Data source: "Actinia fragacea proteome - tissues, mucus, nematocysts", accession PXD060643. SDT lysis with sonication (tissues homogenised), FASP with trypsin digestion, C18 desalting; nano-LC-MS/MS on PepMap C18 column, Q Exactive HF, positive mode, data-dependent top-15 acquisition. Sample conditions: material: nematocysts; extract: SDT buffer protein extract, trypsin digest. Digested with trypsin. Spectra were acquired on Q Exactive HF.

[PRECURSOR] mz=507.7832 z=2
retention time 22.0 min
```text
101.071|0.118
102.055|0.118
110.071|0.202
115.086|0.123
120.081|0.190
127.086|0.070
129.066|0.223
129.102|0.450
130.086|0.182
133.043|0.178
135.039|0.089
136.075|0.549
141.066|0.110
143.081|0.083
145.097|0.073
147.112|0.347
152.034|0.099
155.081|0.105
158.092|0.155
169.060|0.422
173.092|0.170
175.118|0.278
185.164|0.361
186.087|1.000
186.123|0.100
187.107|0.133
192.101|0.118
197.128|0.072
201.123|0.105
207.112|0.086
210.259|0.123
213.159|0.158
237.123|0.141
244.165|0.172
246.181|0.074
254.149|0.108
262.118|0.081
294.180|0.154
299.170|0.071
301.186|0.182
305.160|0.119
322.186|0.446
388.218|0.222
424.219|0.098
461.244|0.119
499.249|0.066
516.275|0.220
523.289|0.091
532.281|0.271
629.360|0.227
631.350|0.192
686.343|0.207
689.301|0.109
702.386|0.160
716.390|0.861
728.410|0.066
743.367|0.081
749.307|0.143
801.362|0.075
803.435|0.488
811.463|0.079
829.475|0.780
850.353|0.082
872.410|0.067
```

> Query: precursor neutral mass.
The calculation (m/z − 1.00728) × 2 returns 1013.552 Da.

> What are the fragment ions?
y1 at 147.112, y2 at 244.165, y3 at 301.186, y4 at 388.218, y5 at 516.275, y6 at 629.360, y7 at 716.390, y8 at 829.475, b2 at 186.087, b3 at 299.170, y1-H2O at 129.102, y1-NH3 at 130.086, y5-NH3 at 499.249, y8-H2O at 811.463, b2-NH3 at 169.060, a2 at 158.092, Imm-Q at 101.071

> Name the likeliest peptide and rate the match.
GQLSIQSGPK 99%
Likely also present: LVTAVATQGR, charge 2, m/z 508.30; its peaks: y1 at 175.118, b2 at 213.159, y4 at 461.244, y5 at 532.281, y6 at 631.350, y7 at 702.386, y8 at 803.435